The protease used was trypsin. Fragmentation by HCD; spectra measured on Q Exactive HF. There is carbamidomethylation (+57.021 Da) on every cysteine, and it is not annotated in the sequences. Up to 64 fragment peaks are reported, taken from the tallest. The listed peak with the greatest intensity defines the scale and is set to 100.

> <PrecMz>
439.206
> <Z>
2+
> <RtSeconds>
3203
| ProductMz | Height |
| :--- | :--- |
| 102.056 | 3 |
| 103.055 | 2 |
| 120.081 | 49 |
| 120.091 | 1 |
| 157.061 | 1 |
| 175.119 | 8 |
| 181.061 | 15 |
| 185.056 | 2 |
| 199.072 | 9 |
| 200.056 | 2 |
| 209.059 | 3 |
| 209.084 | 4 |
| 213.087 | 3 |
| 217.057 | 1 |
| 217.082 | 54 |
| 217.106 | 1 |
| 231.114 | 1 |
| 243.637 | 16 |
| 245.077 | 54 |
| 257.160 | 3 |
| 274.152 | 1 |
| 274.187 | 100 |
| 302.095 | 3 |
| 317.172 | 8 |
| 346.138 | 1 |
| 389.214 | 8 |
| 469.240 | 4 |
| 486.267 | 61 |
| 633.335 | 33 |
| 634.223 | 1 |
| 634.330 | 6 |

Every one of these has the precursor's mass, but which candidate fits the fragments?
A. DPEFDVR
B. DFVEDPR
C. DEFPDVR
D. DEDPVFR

Choice C, DEFPDVR. Series b and y, matched ions: 4 for A, 1 for B, 8 for C and 4 for D.

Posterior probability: 99%
Assigned peaks:
274.187  y2
486.267  y4
217.082  a2
245.077  b2
120.081  imm. F
633.335  y5
243.637  y4(2+)
175.119  y1
389.214  y3
317.172  y5(2+)
469.240  y4-NH3
213.087  int. PD
257.160  y2-NH3
102.056  imm. E